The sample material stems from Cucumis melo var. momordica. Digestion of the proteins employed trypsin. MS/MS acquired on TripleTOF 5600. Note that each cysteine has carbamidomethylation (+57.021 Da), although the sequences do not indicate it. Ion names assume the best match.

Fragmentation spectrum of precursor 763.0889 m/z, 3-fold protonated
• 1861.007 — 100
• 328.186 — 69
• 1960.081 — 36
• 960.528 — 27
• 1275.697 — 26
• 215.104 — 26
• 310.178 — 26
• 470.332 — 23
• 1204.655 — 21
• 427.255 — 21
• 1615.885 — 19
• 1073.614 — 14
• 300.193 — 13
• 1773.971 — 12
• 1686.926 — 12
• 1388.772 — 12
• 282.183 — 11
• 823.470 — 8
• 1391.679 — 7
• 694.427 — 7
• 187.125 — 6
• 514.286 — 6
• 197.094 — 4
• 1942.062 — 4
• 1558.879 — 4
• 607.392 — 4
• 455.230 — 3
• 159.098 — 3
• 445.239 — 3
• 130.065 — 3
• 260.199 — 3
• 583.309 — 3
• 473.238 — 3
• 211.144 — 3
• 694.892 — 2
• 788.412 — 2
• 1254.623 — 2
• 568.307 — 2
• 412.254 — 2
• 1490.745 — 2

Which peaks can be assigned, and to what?
260.20 is y2 +LK, 470.33 is y4 +PL, 607.39 is y5 +H, 694.43 is y6 +S, 823.47 is y7 +E, 960.53 is y8 +H, 1073.61 is y9 +L, 1204.66 is y10 +M, 1275.70 is y11 +A, 1388.77 is y12 +L, 694.89 is y12++, 1558.88 is y14 +GL, 1615.89 is y15 +G, 1686.93 is y16 +A, 1773.97 is y17 +S, 1861.01 is y18 +S, 1960.08 is y19 +V, 215.10 is b2 +(+42.01)-AT, 328.19 is b3 +L, 427.26 is b4 +V, 514.29 is b5 +S, 1942.06 is y19-H2O, 197.09 is b2-H2O, 310.18 is b3-H2O, 583.31 is b6-H2O, 788.41 is b16-H2O++, 300.19 is a3, 211.14 is int. PL

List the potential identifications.
(+42.01)-ATLVSSAGGLLAMLHESHPLLK
Reliability: secure

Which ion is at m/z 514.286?
m/z 514.286 represents b5, namely the first 5 residues (ATLVS), charge 1+.